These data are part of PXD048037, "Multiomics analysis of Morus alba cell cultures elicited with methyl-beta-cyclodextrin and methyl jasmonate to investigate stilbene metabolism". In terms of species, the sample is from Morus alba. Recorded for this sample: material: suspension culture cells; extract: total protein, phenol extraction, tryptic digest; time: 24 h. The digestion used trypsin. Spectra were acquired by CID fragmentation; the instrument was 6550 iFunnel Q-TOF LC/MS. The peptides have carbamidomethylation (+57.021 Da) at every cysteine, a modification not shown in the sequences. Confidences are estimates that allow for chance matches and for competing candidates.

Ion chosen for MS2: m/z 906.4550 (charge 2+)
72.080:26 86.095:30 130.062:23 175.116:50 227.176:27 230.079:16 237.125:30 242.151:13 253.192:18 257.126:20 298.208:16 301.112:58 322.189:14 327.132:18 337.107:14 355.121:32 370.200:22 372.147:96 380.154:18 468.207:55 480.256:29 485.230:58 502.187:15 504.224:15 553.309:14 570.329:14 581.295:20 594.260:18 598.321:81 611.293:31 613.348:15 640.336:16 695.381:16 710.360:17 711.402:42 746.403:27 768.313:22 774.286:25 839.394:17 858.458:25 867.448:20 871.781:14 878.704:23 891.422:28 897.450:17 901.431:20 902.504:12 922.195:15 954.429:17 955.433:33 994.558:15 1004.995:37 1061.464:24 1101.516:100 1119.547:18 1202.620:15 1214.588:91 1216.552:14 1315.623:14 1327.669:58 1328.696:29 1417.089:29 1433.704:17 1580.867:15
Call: DNAALLIFDEVMTGFR
ID confidence: secure, 99%
Other possibilities: none found
PTMs: none
Chemical formula: C81H126N20O25S
Monoisotopic mass: 1810.8924 Da
Explained intensity: 61%
Bond coverage: 14 of 15
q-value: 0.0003
Annotated peaks: 175.12 is y1 | 322.19 is y2 | 480.26 is y4 | 611.29 is y5 | 710.36 is y6 | 839.39 is y7 | 954.43 is y8 | 1101.52 is y9 | 1214.59 is y10 | 1327.67 is y11 | 230.08 is b2 | 301.11 is b3 | 372.15 is b4 | 485.23 is b5 | 598.32 is b6 | 711.40 is b7 | 858.46 is b8 | 1433.70 is b13 | 594.26 is y5-NH3 | 355.12 is b4-NH3 | 468.21 is b5-NH3 | 581.30 is b6-NH3 | 1315.62 is b12-NH3 | 897.45 is precursor-H2O++ | 227.18 is internal LL | 257.13 is internal NAA | 298.21 is internal ALL | 72.08 is imm(V) | 86.10 is imm(L/I)